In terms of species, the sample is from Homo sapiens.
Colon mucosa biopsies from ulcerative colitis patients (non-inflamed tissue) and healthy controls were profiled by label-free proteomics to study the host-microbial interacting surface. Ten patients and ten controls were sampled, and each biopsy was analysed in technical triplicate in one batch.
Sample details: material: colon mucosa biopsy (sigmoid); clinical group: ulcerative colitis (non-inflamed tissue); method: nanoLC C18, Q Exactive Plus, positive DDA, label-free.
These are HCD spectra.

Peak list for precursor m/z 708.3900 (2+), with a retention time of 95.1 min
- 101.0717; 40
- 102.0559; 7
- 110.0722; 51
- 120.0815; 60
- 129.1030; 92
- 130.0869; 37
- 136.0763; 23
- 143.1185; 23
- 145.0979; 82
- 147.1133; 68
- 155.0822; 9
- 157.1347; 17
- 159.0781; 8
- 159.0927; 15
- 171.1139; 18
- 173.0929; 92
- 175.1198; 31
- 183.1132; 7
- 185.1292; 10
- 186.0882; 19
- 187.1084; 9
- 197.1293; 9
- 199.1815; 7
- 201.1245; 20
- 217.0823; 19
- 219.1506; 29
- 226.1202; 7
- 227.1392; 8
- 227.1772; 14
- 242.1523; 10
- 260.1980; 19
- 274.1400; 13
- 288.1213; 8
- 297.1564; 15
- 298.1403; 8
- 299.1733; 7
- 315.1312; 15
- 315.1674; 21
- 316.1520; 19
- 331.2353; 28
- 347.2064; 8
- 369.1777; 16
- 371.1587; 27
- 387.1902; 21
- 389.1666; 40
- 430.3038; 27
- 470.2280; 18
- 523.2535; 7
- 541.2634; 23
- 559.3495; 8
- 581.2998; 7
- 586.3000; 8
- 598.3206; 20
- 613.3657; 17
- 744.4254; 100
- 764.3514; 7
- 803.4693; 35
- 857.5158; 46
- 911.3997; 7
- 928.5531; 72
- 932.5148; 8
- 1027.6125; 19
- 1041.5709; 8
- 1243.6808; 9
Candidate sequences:
1. TATDVALGQEVAIK (prob. 90%)
Calculated mass: 1414.7668 Da; Mass error: -0.9 ppm; Explained intensity: 69%; Cleavages seen: 11 of 13; Residues the ladder does not order: T1-A2, G8-Q9
Assigned peaks: 744.4254 y7 | 173.0929 b2 | 129.1030 y1-H2O | 145.0979 a2 | 928.5531 y9 | 147.1133 y1 | 857.5158 y8 | 101.0717 imm(Q) | 389.1666 b4 | 130.0869 y1-NH3 | 331.2353 y3 | 430.3038 y4 | 371.1587 b4-H2O | 143.1185 int VA-CO | 541.2634 b6-H2O | 387.1902 int ATDV | 217.0823 int TD | 186.0882 int GQ | 316.1520 int TDV | 1027.6125 y10 | 260.1980 y2 | 470.2280 b5-H2O | 171.1139 int VA | 157.1347 int AL-CO | 315.1312 int GQE | 274.1400 b3 | 242.1523 int ALG | 185.1292 int AL | 155.0822 b2-H2O | 1243.6808 y12 | 298.1403 int TDV-H2O | 288.1213 int ATD | 559.3495 y5 | 102.0559 imm(E) | 299.1733 int LGQ